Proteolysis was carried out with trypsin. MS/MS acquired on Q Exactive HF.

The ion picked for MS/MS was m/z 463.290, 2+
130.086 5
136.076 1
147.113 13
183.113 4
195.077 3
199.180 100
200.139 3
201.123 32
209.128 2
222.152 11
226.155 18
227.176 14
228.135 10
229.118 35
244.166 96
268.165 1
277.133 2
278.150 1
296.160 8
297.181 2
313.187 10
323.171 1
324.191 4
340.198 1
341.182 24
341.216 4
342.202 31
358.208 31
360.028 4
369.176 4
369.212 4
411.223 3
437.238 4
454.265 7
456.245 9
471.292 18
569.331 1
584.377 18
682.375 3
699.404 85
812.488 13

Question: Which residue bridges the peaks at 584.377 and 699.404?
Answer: The spacing comes out at 115.027. That corresponds to aspartate (D), residue mass 115.027.

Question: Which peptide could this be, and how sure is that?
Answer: LIDILNPK
Reliability: firm

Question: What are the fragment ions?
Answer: 147.113 -> y1+ | 244.166 -> y2+ | 358.208 -> y3+ | 471.292 -> y4+ | 584.377 -> y5+ | 699.404 -> y6+ | 812.488 -> y7+ | 227.176 -> b2+ | 342.202 -> b3+ | 130.086 -> y1-NH3+ | 226.155 -> y2-H2O+ | 340.198 -> y3-H2O+ | 341.182 -> y3-NH3+ | 454.265 -> y4-NH3+ | 682.375 -> y6-NH3+ | 324.191 -> b3-H2O+ | 199.180 -> a2+ | 200.139 -> internal LN-CO | 201.123 -> internal ID-CO | 228.135 -> internal LN | 229.118 -> internal ID | 341.216 -> internal ILN | 456.245 -> internal DILN

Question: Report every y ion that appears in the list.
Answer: y1, y2, y3, y4, y5, y6 and y7.